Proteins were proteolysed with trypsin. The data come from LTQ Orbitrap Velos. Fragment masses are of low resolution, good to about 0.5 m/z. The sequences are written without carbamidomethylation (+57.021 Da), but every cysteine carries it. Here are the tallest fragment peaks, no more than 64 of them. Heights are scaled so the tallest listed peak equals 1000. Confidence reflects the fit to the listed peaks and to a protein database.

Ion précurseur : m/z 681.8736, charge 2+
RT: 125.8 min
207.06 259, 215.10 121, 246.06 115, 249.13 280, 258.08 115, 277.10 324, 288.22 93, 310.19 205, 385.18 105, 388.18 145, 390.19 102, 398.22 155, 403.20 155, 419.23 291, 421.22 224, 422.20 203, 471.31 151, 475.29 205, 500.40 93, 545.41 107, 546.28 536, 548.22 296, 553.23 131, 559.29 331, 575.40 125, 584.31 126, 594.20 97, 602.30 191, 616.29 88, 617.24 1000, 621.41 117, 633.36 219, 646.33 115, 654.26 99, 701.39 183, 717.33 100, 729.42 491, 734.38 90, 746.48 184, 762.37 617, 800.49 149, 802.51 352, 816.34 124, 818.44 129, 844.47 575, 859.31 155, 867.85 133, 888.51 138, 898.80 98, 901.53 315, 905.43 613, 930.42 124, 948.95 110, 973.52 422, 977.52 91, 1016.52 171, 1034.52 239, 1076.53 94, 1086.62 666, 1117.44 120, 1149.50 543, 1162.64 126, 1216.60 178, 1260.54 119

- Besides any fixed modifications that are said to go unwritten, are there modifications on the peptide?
  No, there is none to report.

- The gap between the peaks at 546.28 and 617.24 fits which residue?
  With a residue mass of 71.04, alanine (A) matches the gap of 70.96.

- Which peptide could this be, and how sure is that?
  LYIENLAAQAEK
Certainty: 99%

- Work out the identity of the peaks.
  475.29: y(4)+
546.28: y(5)+
617.24: y(6)+
844.47: y(8)+
973.52: y(9)+
1086.62: y(10)+
277.10: b(2)+
390.19: b(3)+
633.36: b(5)+
746.48: b(6)+
888.51: b(8)+
1016.52: b(9)+
1216.60: b(11)+
616.29: b(5)-NH3+
729.42: b(6)-NH3+
800.49: b(7)-NH3+
249.13: a(2)+

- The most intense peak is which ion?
  Assignment for m/z 617.24: y(6)+, i.e. the last 6 residues (AAQAEK), charge 1+.

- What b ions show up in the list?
  b2, b3, b5, b6, b8, b9 and b11.

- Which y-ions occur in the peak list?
  y4, y5, y6, y8, y9 and y10.